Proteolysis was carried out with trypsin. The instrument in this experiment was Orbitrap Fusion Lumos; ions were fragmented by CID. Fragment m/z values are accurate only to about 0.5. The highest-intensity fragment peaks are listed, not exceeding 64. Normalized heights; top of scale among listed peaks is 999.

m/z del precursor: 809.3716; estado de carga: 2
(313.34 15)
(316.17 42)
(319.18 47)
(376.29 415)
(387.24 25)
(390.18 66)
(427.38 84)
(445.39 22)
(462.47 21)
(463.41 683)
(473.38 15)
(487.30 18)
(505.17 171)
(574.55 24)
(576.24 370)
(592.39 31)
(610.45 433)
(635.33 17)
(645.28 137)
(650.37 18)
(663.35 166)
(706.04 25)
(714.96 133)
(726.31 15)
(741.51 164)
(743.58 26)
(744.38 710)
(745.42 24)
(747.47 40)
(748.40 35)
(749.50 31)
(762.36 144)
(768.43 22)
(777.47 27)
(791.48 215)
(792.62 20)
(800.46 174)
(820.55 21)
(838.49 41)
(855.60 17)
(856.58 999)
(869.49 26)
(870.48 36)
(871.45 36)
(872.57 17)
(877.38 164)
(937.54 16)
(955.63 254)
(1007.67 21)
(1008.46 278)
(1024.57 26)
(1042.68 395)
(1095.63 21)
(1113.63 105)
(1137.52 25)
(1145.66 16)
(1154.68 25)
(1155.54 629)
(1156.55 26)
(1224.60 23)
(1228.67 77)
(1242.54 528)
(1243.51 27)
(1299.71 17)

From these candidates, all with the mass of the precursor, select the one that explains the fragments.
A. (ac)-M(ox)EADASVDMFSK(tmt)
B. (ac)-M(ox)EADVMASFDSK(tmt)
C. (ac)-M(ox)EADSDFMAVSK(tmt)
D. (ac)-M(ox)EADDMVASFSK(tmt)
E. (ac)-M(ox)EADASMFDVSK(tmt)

Answer: A, (ac)-M(ox)EADASVDMFSK(tmt).

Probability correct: 0.99
Peaks accounted for: y1 at 376.29, y2 at 463.41, y3 at 610.45, y4 at 741.51, y5 at 856.58, y6 at 955.63, y7 at 1042.68, y8 at 1113.63, y9 at 1228.67, y11²⁺ at 714.96, b2 at 319.18, b3 at 390.18, b4 at 505.17, b5 at 576.24, b6 at 663.35, b7 at 762.36, b8 at 877.38, b9 at 1008.46, b10 at 1155.54, b11 at 1242.54, y2-H2O at 445.39, y3-H2O at 592.39, y5-H2O at 838.49, y6-H2O at 937.54, y7-H2O at 1024.57, y8-H2O at 1095.63, b6-H2O at 645.28, b7-H2O at 744.38, b10-H2O at 1137.52, b11-H2O at 1224.60, parent-H2O²⁺ at 800.46, b7-H2O M+1 at 745.42, b10 M+1 at 1156.55, b11 M+1 at 1243.51